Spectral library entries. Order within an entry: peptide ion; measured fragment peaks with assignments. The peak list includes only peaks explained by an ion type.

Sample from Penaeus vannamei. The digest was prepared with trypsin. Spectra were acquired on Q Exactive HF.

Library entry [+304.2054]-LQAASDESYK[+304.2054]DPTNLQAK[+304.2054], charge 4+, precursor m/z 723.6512
101.071 13 Imm-Q
136.076 38 Imm-Y
313.150 12 internal PTN
418.294 44 b_1
426.234 12 internal PTNL
451.316 85 y_1
522.353 100 y_2
546.354 36 b_2
617.392 28 b_3
633.388 23 y_3-17
650.416 29 y_3
688.435 20 b_4
851.469 24 b_10^2+
890.487 20 b_6
908.981 51 b_11^2+
1019.525 10 b_7
1065.047 17 b_14^2+
1088.557 9 b_8-18
Reliability: 0.99